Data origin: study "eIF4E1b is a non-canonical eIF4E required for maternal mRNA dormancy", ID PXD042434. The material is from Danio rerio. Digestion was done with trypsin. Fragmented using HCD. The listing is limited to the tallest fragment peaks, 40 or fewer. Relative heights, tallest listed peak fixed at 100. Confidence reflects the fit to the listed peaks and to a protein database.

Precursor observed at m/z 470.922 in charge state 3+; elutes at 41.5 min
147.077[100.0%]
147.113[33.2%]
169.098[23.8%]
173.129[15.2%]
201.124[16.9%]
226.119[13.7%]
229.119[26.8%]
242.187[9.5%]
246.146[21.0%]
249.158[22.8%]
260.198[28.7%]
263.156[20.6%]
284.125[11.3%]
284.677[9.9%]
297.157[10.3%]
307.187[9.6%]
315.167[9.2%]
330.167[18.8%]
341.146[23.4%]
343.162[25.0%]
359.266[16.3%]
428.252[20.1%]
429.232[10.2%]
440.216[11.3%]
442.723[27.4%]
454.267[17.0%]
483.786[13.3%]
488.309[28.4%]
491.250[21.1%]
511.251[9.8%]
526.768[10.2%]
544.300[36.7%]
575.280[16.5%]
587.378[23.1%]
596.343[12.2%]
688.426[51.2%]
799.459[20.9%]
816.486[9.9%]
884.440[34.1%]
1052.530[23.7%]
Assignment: VHHGLPQDPAIVQ
P(correct): 99%
Not ruled out: none found
Modifications: none; Molecular formula: C63H99N19O18; Matched intensity: 39%; Precursor neutral mass: 1409.744 Da
Peak annotations:
y1 147.077
y2 246.146
b5 544.300
b8 884.440
b8++ 442.723
b9++ 491.250
b10 1052.530
b10++ 526.768
y2-NH3 229.119
int DPA 284.125
int PQD 341.146